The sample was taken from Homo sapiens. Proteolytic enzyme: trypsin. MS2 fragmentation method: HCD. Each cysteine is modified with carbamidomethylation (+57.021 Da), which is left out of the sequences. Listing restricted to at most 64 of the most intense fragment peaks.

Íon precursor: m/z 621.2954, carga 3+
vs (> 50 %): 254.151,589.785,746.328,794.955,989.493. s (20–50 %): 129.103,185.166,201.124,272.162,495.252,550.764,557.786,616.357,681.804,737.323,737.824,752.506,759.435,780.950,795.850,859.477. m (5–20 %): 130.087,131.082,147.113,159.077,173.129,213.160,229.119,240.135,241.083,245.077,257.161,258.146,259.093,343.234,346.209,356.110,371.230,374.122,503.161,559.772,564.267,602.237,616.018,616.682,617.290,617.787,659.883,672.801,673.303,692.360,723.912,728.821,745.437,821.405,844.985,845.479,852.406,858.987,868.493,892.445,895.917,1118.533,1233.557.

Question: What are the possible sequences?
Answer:
1. ASLVEEDEPAEKENSSK [confident]

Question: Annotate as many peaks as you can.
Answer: [(746.328, "y13^2"), (989.493, "y9"), (254.151, "b3-H2O"), (795.850, "y14^2"), (495.252, "y9^2"), (681.804, "y12^2"), (737.824, "y13-NH3^2"), (185.166, "internal LV-CO"), (129.103, "y1-H2O"), (737.323, "y13-H2O^2"), (272.162, "b3"), (550.764, "y10-H2O^2"), (201.124, "internal SL"), (356.110, "internal EED-H2O"), (692.360, "y6"), (852.406, "y15^2"), (147.113, "y1"), (258.146, "internal EK"), (617.787, "y11^2+i"), (130.087, "y1-NH3"), (564.267, "y5"), (229.119, "internal VE"), (245.077, "internal ED"), (213.160, "internal LV"), (559.772, "y10^2"), (241.083, "internal EE-H2O"), (159.077, "b2"), (821.405, "y7"), (173.129, "internal SL-CO"), (131.082, "a2"), (259.093, "internal EE"), (374.122, "internal EED"), (1233.557, "y11"), (617.290, "y11^2"), (673.303, "y12-NH3^2"), (240.135, "internal EK-H2O"), (672.801, "y12-H2O^2"), (343.234, "a4"), (1118.533, "y10"), (892.445, "y8"), (503.161, "internal EEDE"), (895.917, "y16^2"), (371.230, "b4")]